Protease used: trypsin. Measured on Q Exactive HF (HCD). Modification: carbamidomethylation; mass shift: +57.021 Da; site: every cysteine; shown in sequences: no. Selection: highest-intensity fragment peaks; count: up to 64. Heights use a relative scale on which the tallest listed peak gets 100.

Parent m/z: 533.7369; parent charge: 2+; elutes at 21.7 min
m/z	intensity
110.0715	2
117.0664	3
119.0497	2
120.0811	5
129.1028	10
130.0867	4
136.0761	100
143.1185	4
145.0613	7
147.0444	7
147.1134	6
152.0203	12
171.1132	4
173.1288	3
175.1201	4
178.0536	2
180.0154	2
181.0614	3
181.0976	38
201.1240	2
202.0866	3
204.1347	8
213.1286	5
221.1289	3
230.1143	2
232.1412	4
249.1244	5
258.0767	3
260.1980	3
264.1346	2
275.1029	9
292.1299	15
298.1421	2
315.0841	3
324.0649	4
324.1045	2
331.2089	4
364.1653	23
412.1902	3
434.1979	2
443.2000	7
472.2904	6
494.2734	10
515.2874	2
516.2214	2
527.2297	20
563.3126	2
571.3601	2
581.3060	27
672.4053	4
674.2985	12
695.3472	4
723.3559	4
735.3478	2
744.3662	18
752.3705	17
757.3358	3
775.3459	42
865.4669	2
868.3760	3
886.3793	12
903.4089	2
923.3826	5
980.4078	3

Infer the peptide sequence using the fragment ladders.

The precursor's neutral mass is 1065.459 Da, given m/z 533.7369 and charge 2+.

y ions, from the C-terminus, starting at water plus a proton (19.018):
y1 147.1134: +128.0956 = K
y2 204.1347: +57.0213 = G
y3 364.1653: +160.0306 = C(+57.02)
y4 527.2297: +163.0644 = Y
y5 674.2985: +147.0688 = F
y6 775.3459: +101.0474 = T
y7 903.4089: +128.0630 = Q
From the last y ion up to MH+: 163.06 = Y

The peptide that matches is YQTFYCGK, with a calculated mass of 1065.459 Da.

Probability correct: 0.99
Interpreted peaks: 136.08 [Y immonium], 775.35 [y(6)+], 364.17 [y(3)+], 527.23 [y(4)+], 292.13 [b(2)+], 674.30 [y(5)+], 886.38 [y(7)-NH3+], 129.10 [y(1)-H2O+], 275.10 [b(2)-NH3+], 204.13 [y(2)+], 443.20 [y(7)-H2O++], 147.11 [y(1)+], 120.08 [F immonium], 249.12 [TF internal], 130.09 [y(1)-NH3+], 221.13 [TF-CO internal], 412.19 [TFY internal], 757.34 [y(6)-H2O+], 324.10 [YC internal], 903.41 [y(7)+], 230.11 [QT internal], 264.13 [a(2)+]
Further peaks fit a co-eluting peptide: DSIGNSFATR, 2+, precursor 534.26. Ions: 175.12 [y(1)+], 494.27 [y(4)+], 581.31 [y(5)+], 695.35 [y(6)+], 752.37 [y(7)+]